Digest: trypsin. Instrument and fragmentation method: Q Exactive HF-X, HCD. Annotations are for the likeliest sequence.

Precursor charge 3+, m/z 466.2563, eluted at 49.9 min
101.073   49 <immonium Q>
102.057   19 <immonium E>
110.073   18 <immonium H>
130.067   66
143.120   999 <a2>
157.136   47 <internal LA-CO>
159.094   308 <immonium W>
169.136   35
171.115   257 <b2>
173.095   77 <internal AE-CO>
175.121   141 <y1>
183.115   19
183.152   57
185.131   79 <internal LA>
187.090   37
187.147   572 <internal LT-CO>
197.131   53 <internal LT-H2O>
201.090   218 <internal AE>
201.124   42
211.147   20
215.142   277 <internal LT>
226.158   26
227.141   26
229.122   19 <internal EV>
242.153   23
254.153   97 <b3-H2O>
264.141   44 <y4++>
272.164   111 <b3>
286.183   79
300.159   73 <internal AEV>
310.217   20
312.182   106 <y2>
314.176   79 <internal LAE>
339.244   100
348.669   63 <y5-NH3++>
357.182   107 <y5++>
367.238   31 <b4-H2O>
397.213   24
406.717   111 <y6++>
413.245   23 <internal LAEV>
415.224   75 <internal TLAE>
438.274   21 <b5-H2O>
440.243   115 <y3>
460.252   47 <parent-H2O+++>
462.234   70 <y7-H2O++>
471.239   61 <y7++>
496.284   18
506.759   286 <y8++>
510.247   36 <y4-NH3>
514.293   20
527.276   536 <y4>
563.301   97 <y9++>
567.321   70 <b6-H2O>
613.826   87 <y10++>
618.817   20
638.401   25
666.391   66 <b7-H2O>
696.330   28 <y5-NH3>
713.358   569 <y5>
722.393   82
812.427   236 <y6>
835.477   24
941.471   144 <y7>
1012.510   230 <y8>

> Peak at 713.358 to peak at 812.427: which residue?
Measured gap 99.069 versus residue mass 99.068: a match to valine (V).

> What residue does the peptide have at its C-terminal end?
Arginine, symbol R.

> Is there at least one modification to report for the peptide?
Negative.

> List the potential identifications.
GLTLAEVWSQHR
Conf.: 0.99

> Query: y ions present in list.
y1, y2, y3, y4, y5, y6, y7, y8, y9 and y10.

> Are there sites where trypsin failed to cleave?
Missed sites: 0.